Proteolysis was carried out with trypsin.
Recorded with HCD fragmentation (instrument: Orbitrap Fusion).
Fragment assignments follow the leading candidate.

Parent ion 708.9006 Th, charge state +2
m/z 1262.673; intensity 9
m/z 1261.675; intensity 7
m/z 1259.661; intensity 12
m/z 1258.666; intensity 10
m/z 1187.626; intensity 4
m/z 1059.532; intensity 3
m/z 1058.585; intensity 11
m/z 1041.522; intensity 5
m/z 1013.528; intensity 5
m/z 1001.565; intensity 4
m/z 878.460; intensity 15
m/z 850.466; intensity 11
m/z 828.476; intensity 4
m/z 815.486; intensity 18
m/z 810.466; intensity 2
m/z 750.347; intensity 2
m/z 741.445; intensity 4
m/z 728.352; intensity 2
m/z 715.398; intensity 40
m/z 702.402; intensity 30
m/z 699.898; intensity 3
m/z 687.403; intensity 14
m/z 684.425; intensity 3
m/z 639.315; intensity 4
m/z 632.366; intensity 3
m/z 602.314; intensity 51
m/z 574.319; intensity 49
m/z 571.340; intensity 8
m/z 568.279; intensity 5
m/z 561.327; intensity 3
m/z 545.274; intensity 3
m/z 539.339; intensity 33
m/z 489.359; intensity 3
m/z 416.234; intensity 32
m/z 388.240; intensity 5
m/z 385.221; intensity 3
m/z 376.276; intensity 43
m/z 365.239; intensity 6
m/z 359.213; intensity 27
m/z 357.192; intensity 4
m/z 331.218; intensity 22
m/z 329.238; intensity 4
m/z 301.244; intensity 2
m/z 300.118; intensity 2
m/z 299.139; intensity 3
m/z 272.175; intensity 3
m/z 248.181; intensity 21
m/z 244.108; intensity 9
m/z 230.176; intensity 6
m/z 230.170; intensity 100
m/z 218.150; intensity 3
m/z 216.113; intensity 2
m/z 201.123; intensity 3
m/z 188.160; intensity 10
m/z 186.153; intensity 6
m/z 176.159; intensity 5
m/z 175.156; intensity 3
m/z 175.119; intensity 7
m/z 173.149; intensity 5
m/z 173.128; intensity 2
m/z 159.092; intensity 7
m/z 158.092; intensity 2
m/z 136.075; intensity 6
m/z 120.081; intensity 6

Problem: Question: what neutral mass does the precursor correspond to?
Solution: From (m/z − 1.00728) × 2 we get 1415.787 Da.

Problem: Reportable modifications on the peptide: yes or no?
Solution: Yes. To report: a TMT 6/10/11-plex tag on the N-terminus and a TMT 6/10/11-plex tag on K7.

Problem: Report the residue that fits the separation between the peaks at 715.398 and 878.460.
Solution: With a residue mass of 163.063, tyrosine (Y) matches the gap of 163.062.

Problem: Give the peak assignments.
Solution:
y1 +K[TMT6plex] 376.276
y2 +Y 539.339
y3 +Y 702.402
y4 +L 815.486
y5 +W 1001.565
y6 +G 1058.585
b1 +[TMT6plex]-E 359.213
b2 +G 416.234
b3 +W 602.314
b4 +L 715.398
b5 +Y 878.460
b6 +Y 1041.522
a1 331.218
a2 388.240
a3 574.319
a4 687.403
a5 850.466
a6 1013.528
p-H2O^2 699.898
int. GW-CO 216.113
int. GW 244.108
int. GWL 357.192
imm. Y 136.075
imm. W 159.092
whole tag 230.170

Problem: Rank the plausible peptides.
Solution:
- [TMT6plex]-EGWLYYK[TMT6plex] (99%)

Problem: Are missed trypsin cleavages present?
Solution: It has none.